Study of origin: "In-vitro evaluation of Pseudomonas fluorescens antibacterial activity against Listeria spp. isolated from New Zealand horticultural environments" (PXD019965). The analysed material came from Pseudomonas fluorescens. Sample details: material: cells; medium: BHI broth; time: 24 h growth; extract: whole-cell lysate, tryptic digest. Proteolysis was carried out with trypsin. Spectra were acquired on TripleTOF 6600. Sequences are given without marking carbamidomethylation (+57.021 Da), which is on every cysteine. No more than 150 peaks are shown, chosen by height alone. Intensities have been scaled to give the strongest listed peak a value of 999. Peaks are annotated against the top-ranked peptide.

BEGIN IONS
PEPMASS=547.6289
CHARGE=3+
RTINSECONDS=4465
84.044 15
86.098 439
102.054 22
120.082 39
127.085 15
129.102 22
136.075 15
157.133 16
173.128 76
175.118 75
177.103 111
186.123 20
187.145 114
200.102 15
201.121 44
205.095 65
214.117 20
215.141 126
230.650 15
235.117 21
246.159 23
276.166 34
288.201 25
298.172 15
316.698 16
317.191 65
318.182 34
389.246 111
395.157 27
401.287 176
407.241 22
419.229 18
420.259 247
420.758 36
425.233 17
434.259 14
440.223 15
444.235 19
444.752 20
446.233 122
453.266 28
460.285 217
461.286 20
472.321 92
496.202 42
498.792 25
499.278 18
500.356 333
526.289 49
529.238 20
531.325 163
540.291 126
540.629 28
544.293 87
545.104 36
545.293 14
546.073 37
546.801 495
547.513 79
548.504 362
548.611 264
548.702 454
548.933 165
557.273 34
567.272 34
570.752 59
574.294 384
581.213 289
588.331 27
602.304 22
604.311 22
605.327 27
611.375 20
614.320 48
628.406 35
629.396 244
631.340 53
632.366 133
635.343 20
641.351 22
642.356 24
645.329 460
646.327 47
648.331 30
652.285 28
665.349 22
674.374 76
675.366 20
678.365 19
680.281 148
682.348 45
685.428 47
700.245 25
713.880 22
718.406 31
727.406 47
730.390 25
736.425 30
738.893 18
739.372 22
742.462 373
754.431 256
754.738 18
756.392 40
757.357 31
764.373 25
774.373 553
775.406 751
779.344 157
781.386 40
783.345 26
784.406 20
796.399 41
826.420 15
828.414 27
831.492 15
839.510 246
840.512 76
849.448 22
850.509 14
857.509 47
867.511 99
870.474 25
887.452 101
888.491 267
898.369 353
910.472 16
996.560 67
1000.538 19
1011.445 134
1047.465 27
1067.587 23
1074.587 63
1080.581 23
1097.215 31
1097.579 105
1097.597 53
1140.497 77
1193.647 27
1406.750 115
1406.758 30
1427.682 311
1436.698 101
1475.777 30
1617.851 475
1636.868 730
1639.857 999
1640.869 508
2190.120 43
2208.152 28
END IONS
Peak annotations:
84.044  immonium E-18
86.098  immonium L/I
102.054  immonium E
175.118  y1
187.145  a2
215.141  b2
246.159  y2
298.172  b3-18
317.191  y3
444.235  y8(2+)
446.233  y4
453.266  internal EPLI
526.289  b5-18
540.291  y10-18(2+)
544.293  b5
545.293  b5 isotope
557.273  y5-17
574.294  y5
641.351  b6
645.329  y6
646.327  y6 isotope
713.880  y13(2+)
736.425  b7-18
754.431  b7
757.357  y7-17
774.373  y7
867.511  b8
887.452  y8
996.560  b9
1000.538  y9
1067.587  b10
1080.581  y10-17
1097.597  y10
1640.869  prec
First choice: LTTVEPLIEAQEAAR [90%]
PTMs: none
Cleavages seen: 11 of 14
Source protein: Elongation factor Ts (tsf, A0A120FY44)
Position in protein: 105-119
Organism: Pseudomonas fluorescens
Precursor neutral mass: 1639.865 Da